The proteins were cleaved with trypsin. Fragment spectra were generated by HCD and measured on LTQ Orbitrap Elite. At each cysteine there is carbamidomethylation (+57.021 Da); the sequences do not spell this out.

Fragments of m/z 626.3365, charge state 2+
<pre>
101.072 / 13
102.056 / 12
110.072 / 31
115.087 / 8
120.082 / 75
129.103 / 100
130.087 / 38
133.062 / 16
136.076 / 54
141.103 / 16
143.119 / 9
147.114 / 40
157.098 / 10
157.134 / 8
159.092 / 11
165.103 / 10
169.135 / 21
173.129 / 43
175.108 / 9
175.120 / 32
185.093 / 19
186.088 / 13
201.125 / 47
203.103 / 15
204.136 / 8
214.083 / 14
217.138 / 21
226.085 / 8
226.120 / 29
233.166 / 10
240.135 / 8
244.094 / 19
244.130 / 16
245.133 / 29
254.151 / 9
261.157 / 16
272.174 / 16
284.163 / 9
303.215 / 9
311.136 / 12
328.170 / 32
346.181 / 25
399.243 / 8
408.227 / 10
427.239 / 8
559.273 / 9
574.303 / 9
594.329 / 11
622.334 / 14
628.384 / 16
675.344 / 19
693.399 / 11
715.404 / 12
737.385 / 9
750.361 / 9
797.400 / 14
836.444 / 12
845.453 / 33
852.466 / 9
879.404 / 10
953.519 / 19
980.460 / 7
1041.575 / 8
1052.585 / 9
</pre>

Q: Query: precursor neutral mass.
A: 1250.658 Da = 2 × (m/z − 1.00728).

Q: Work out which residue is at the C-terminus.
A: Lysine, written K.

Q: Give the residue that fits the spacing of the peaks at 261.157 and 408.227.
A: Difference 147.070, in line with phenylalanine (F) (residue mass 147.068).

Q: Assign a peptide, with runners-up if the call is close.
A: SDDKLVSVFNK, 99%

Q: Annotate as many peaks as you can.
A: 129.10 -> y1-H2O | 120.08 -> immonium F | 147.11 -> y1 | 130.09 -> y1-NH3 | 261.16 -> y2 | 244.13 -> y2-NH3 | 693.40 -> y6 | 594.33 -> y5 | 408.23 -> y3 | 559.27 -> b5 | 574.30 -> y10-NH3 2+

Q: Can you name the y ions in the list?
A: y1, y2, y3, y5 and y6.